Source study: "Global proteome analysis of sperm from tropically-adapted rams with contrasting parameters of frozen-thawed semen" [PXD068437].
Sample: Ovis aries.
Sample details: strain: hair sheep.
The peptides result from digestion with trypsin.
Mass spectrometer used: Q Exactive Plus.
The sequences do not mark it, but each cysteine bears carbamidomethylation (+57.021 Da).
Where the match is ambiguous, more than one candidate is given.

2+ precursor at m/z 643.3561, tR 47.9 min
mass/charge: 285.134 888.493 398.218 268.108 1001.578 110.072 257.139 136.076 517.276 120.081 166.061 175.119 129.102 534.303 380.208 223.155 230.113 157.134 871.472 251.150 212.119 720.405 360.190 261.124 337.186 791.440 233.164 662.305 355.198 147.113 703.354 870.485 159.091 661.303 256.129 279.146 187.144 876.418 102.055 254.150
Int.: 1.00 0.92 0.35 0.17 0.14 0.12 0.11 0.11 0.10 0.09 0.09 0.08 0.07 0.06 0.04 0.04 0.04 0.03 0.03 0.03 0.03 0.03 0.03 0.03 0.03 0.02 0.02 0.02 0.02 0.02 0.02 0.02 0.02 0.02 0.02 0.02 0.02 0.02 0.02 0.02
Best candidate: FHIPASVPYVR (confident, 99%)
Precursor error: -0.2 ppm; Cleavages seen: 6 of 10; Precursor neutral mass: 1284.698 Da; Stretches of unproven order: F1-H2, S6-V7, P8-V10
What each peak is: 110.072 (Imm-H); 120.081 (Imm-F); 136.076 (Imm-Y); 175.119 (y1); 223.155 (int HI-CO); 251.150 (int HI); 256.129 (int PAS); 257.139 (a2); 261.124 (int PY); 285.134 (b2); 355.198 (int PASV); 360.190 (int VPY); 380.208 (b3-H2O); 398.218 (b3); 517.276 (y4-NH3); 534.303 (y4); 720.405 (y6); 791.440 (y7); 870.485 (y8-H2O); 871.472 (y8-NH3); 888.493 (y8); 1001.578 (y9)